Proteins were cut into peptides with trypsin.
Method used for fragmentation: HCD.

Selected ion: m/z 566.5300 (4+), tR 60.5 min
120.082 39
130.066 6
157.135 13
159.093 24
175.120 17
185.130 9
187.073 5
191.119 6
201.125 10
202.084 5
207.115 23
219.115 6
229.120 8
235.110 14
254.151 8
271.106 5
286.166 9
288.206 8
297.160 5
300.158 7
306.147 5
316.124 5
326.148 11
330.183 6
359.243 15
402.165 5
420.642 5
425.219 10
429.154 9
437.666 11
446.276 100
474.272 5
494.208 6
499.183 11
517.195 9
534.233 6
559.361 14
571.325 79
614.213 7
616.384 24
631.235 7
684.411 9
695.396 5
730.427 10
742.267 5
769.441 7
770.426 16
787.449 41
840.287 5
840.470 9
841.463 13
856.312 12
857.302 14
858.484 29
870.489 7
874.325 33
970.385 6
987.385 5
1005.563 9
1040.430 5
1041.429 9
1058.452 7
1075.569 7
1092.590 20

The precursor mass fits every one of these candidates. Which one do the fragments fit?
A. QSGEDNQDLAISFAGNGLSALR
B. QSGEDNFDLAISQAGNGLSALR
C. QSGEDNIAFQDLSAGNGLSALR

A = QSGEDNQDLAISFAGNGLSALR.

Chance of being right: 90%
Labelled peaks: 175.120 = y1; 288.206 = y2; 359.243 = y3; 446.276 = y4; 559.361 = y5; 616.384 = y6; 730.427 = y7; 787.449 = y8; 858.484 = y9; 1005.563 = y10; 1092.590 = y11; 695.396 = y14(2+); 402.165 = b4; 517.195 = b5; 631.235 = b6; 874.325 = b8; 1058.452 = b10; 769.441 = y8-18; 770.426 = y8-17; 840.470 = y9-18; 841.463 = y9-17; 1075.569 = y11-17; 499.183 = b5-18; 614.213 = b6-17; 742.267 = b7-17; 856.312 = b8-18; 857.302 = b8-17; 970.385 = b9-17; 1040.430 = b10-18; 1041.429 = b10-17; 157.135 = LA-28 internal; 185.130 = LA internal; 187.073 = GE internal; 191.119 = FA-28 internal; 201.125 = IS internal; 207.115 = SF-28 internal; 219.115 = FA internal; 229.120 = DL internal; 235.110 = SF internal; 300.158 = DLA internal; 306.147 = SFA internal; 120.082 = imm F